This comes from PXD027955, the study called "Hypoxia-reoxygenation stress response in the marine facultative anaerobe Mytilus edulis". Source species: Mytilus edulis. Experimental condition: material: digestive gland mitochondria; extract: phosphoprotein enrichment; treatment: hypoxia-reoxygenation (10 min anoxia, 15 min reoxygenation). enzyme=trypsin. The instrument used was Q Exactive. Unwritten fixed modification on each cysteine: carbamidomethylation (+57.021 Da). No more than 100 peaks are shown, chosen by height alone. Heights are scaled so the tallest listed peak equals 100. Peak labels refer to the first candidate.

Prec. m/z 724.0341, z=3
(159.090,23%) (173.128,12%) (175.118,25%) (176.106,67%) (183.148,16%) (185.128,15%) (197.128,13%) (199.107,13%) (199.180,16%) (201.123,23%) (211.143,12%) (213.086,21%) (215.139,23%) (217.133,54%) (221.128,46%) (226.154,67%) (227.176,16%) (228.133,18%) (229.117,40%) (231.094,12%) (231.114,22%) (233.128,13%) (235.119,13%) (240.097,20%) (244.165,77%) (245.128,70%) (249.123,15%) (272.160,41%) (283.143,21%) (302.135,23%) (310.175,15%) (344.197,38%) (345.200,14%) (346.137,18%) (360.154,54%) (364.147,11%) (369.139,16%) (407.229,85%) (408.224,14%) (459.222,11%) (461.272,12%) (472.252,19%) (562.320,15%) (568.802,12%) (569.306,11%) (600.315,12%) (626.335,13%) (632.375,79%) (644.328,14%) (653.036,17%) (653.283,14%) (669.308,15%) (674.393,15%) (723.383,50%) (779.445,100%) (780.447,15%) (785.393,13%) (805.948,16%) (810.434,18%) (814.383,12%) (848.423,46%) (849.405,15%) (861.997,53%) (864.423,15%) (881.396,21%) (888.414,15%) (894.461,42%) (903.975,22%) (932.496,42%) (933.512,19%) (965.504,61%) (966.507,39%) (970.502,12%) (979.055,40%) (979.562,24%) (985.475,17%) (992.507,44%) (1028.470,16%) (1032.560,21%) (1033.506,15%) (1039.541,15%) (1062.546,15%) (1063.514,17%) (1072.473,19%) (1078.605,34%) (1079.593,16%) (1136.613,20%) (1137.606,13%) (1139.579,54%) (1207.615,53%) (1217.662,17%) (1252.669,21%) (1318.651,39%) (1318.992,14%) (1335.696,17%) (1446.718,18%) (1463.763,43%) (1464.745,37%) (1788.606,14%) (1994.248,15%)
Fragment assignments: 221.128 is a2; 231.114 is b2-H2O; 249.123 is b2; 310.175 is y2; 344.197 is int PFV; 345.200 is int PFV isotope; 346.137 is b3-H2O; 360.154 is int DPF; 364.147 is b3; 407.229 is y3; 459.222 is int DPFV; 472.252 is int PFVQ; 600.315 is int PFVQQ; 632.375 is y5; 779.445 is y6; 780.447 is y6 isotope; 894.461 is y7; 903.975 is y15²⁺; 965.504 is y8; 966.507 is y8 isotope; 1078.605 is y9; 1207.615 is y10; 1318.651 is y11-NH3; 1335.696 is y11; 1446.718 is y12-NH3; 1463.763 is y12
Ranked matches:
  FTDPFVQQELADFPKPYK (0.99)
Elemental formula: C104H148N22O29
Matched intensity: 35%
Backbone bonds with an ion: 12 of 17
Source protein: Heat shock protein 88,97 kDa heat shock protein,Heat shock protein 105 kDa,Heat shock protein 110,Heat shock 70 kDa protein 4L,Heat shock 70 kDa protein 16,Heat shock 70 kDa protein 4 (MEDL_38161, A0A8S3T7F8)
Protein's organism: Mytilus edulis
Neutral mass: 2169.080 Da
Stretches of unproven order: F1-T2, P4-V6, P14-K15, Y17-K18